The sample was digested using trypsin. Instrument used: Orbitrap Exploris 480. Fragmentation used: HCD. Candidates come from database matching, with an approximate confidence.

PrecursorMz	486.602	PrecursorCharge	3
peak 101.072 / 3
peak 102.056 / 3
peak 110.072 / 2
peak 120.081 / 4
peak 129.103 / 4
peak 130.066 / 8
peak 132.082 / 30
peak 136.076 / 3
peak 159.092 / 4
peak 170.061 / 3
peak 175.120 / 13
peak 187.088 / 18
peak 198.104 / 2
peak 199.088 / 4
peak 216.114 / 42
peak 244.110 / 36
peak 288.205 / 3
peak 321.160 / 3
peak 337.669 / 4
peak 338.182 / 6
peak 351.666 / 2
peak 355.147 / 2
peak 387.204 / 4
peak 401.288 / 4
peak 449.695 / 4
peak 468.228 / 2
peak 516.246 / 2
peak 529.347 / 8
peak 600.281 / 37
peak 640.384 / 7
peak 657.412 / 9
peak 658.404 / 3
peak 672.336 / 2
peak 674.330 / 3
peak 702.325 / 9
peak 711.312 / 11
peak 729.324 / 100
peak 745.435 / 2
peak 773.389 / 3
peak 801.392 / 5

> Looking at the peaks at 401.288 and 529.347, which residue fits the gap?
The residue mass of glutamine (Q) is 128.059, which matches the gap of 128.059.

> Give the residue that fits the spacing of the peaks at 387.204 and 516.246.
Gap: 129.042 | Match: glutamate (E) | Residue mass: 129.043

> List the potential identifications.
TEREWVQQLLR
Chance of being right: 99%

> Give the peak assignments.
Q immonium	101.072
E immonium	102.056
W immonium	159.092
y1	175.120
y2	288.205
b5++	351.666
b3	387.204
y3	401.288
b4	516.246
y4	529.347
y5-NH3	640.384
y5	657.412
a5	674.330
b5	702.325
b6	801.392

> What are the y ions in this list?
y1, y2, y3, y4 and y5.

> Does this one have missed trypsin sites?
No cut occurred after R3, so the count is 1.

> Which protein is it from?
Gamma-glutamyl phosphate reductase (proA, A0A8S0WG84), residues 182 to 192.

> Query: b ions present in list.
b3, b4, b5 and b6.